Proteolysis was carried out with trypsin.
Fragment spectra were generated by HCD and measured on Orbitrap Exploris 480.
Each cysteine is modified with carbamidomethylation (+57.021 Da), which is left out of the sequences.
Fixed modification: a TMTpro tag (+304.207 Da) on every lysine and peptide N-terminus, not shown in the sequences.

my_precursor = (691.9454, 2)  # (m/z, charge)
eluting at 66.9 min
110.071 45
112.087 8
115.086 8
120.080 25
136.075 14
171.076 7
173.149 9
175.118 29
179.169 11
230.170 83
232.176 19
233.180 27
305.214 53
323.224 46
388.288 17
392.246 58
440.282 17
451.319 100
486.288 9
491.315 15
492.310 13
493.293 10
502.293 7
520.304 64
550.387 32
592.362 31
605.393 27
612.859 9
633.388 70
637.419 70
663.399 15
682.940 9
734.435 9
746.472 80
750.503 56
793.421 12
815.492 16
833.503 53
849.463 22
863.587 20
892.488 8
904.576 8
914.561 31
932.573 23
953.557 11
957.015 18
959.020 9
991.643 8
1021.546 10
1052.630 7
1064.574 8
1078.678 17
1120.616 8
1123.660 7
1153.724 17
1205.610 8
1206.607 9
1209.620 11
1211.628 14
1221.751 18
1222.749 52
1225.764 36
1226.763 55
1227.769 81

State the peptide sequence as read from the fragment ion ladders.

The 2+ precursor ion, m/z 691.9454, has neutral mass 1381.876 Da.

In the y series, reading runs from the C-terminus and begins at water plus a proton (19.018):
y1 451.319: +432.301 = K(+304.21)
y2 550.387: +99.068 = V
y3 637.419: +87.032 = S
y4 750.503: +113.084 = L/I
y5 863.587: +113.084 = L/I
y6 991.643: +128.056 = Q
End of the y ladder to MH+: 391.24 = S with the terminal +304.21

b fragments, read from the N-terminus, starting with one proton (1.007):
b1 392.246: +391.239 = S with the terminal +304.21
b2 520.304: +128.058 = Q
b3 633.388: +113.084 = L/I
b4 746.472: +113.084 = L/I
b5 833.503: +87.031 = S
b6 932.573: +99.070 = V
The whole peptide (MH+ - H2O) lies 432.30 above the last b ion, matching K(+304.21)

The matched peptide reads SQILSVK and has a calculated mass of 1381.879 Da. Telling L from I takes more than these masses.

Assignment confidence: very strong
Identified fragments: 451.319 [y1], 550.387 [y2], 637.419 [y3], 750.503 [y4], 863.587 [y5], 991.643 [y6], 392.246 [b1], 520.304 [b2], 633.388 [b3], 746.472 [b4], 833.503 [b5], 932.573 [b6], 502.293 [b2-H2O], 815.492 [b5-H2O], 914.561 [b6-H2O], 492.310 [a2], 605.393 [a3], 904.576 [a6], 682.940 [precursor-H2O^2+], 305.214 [cleaved tag]